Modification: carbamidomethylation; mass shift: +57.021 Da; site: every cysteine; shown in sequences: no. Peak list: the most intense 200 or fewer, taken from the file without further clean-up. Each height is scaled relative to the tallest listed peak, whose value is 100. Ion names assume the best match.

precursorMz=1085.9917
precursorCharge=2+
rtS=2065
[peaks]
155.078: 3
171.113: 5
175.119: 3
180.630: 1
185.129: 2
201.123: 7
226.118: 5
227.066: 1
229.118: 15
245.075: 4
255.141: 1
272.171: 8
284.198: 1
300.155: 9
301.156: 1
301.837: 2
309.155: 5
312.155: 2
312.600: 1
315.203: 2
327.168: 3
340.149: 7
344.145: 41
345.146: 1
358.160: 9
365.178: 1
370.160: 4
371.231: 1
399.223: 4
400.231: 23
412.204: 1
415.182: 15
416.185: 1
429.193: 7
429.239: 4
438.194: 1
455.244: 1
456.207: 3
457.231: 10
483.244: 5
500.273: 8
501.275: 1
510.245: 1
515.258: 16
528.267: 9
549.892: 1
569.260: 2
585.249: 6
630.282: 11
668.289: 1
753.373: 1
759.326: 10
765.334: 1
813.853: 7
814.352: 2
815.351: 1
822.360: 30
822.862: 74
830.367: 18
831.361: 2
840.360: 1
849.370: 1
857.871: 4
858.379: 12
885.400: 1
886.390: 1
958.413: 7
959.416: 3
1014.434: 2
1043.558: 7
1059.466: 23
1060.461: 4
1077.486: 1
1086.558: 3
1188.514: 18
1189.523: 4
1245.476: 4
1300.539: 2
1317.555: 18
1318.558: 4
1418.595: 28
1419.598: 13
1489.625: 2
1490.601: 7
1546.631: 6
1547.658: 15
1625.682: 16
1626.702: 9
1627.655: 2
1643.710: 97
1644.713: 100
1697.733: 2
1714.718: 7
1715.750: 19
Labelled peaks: y1+ +R at 175.12, y2+ +P at 272.17, y3+ +Q at 400.23, y4+ +D at 515.26, y5+ +D at 630.28, y6+ +E at 759.33, y7+ +A at 830.37, y8+ +Q at 958.41, y9+ +T at 1059.47, y10+ +E at 1188.51, y11+ +E at 1317.56, y12+ +T at 1418.60, y13+ +A at 1489.63, y15+ +PG at 1643.71, y15++ at 822.36, y16++ +A at 857.87, b2+ +VE at 229.12, b3+ +D at 344.15, b4+ +I at 457.23, b5+ +A at 528.27, b8+ +PGA at 753.37, y2-NH3+ at 255.14, y11-NH3+ at 1300.54, y15-H2O+ at 1625.68, y15-NH3++ at 813.85, y16-NH3+ at 1697.73, y16-NH3++ at 849.37, a2+ at 201.12, a5+ at 500.27, precursor-NH3++ at 1077.49, int IA at 185.13, int QP at 226.12, int ED-H2O at 227.07, int ED at 245.08, int DIA at 300.16, int PGAT at 327.17, int EDI-H2O at 340.15, int EDI at 358.16, int PGATE at 456.21, int PGATEE at 585.25, int DIA iso1 at 301.16, b3+ iso1 at 345.15, a5+ iso1 at 501.28, y15-NH3++ iso1 at 814.35, y8+ iso1 at 959.42, y9+ iso1 at 1060.46, y10+ iso1 at 1189.52, y11+ iso1 at 1318.56, y12+ iso1 at 1419.60, y15+ iso1 at 1644.71
Call: VEDIAPGATEETQAEDDQPR [99%]
Modified residues: none
Calculated monoisotopic mass: 2169.9662 Da
Matched intensity: 72%
Cleavages seen: 17 of 19
Order taken from the database: V1-E2, P6-G7

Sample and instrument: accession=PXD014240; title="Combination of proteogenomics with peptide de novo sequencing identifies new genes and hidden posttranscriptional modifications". Biological source: Sordaria macrospora. The sample: strain: R19027 (wild type); genotype: wild type; genome: PRJNA391581; material: mycelium; time: 7 days; medium: BMM liquid medium; method: trypsin digestion, pH 8. Digested with trypsin.